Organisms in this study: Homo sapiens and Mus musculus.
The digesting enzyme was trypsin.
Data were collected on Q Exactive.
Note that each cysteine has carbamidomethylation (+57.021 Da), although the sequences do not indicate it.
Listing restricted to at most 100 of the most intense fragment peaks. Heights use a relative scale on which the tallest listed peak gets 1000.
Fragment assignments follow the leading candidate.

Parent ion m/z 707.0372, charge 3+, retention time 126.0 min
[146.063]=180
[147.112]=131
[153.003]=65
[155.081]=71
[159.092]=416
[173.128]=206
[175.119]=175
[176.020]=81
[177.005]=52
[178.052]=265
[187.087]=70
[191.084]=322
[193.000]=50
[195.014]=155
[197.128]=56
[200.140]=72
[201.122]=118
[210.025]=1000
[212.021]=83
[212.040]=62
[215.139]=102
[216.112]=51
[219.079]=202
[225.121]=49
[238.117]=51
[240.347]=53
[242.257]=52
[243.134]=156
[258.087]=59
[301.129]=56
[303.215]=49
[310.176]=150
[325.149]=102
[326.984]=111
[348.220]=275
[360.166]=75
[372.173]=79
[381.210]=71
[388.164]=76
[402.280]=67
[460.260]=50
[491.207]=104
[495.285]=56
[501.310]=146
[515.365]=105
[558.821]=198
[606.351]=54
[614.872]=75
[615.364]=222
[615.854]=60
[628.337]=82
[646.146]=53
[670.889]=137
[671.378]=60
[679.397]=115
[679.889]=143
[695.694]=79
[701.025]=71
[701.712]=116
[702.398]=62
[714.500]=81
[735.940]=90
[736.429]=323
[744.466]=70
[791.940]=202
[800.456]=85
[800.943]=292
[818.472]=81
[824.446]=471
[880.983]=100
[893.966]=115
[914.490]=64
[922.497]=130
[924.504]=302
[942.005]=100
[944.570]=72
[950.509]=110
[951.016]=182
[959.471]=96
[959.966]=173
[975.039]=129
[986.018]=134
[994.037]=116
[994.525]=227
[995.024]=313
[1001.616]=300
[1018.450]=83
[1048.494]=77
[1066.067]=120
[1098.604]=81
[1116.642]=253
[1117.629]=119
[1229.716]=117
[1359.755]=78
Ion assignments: 147.112 -> y_1 | 159.092 -> W immonium | 191.084 -> a_2 | 219.079 -> b_2 | 258.087 -> b_3-H2O | 301.129 -> internal GGW | 303.215 -> y_2 | 388.164 -> internal SGGW | 402.280 -> y_3 | 501.310 -> y_9^2+ | 515.365 -> y_4 | 558.821 -> y_10^2+ | 606.351 -> y_11-H2O^2+ | 615.364 -> y_11^2+ | 670.889 -> y_12-H2O^2+ | 671.378 -> y_12-NH3^2+ | 679.889 -> y_12^2+ | 701.025 -> p-H2O^3+ | 714.500 -> y_6 | 736.429 -> y_13^2+ | 791.940 -> y_14-H2O^2+ | 800.943 -> y_14^2+ | 922.497 -> y_16^2+ | 942.005 -> y_17-H2O^2+ | 951.016 -> y_17^2+ | 986.018 -> y_18-NH3^2+ | 994.525 -> y_18^2+ | 995.024 -> y_18^2+ 13C | 1001.616 -> y_9 | 1116.642 -> y_10 | 1229.716 -> y_11
Putative peptide: MSGGWELELN[+0.9840]GTEAKLVRK (strong)
PTMs: deamidation on N10 | Cleavages seen: 14 of 18 | Source protein: Complement component 1 Q subcomponent-binding protein, mitochondrial (C1QBP, Q07021) | Position in protein: 105-123 | Protein's organism: Homo sapiens | Observed mass: 2118.090 Da | Order not shown by the fragments: G4-W5, G11-E13, A14-K15